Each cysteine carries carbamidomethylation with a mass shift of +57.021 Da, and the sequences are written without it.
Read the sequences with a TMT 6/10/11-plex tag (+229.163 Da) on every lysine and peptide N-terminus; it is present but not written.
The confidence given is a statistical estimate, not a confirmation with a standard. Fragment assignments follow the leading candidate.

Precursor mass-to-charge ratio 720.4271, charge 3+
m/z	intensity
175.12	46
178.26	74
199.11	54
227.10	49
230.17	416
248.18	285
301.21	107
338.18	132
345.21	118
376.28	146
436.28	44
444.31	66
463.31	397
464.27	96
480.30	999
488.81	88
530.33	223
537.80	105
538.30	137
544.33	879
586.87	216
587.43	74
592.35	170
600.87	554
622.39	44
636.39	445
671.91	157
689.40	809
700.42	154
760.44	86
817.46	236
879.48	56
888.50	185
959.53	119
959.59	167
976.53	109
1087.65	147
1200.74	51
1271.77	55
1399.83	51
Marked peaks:
376.28 y1+ +K
463.31 y2+ +S
592.35 y3+ +E
689.40 y4+ +P
345.21 y4++
760.44 y5+ +A
817.46 y6+ +G
888.50 y7+ +A
959.53 y8+ +A
587.43 b1+ +K
959.59 b5+
480.30 b5++
1087.65 b6+ +Q
544.33 b6++
1200.74 b7+ +L
600.87 b7++
1271.77 b8+ +A
636.39 b8++
671.91 b9++ +A
1399.83 b10+ +G
700.42 b10++
199.11 int(PE-CO)
227.10 int(PE)
230.17 intact tag
Candidate: KLSGDQLAAGAPESK, 99%
Modified residues: only the fixed ones
Molecular formula: C86[13C]12H166N21[15N]3O29
Theoretical neutral mass: 2158.2566 Da
Mass error: +1.3 ppm
Share of listed intensity explained: 78%
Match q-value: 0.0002
Precursor neutral mass: 2158.259 Da
Order not shown by the fragments: L2-D5

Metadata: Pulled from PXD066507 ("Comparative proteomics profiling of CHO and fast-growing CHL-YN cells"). Sample source (organism): Cricetulus griseus. Sample conditions: tmt channels: CHO-K1-IgG cells, CHL-YN-IgG cells, lung tissue (triplicates); fraction: 12. The peptides come from proteins digested with trypsin. Tandem mass spectra were obtained on Orbitrap Fusion Lumos by means of HCD fragmentation.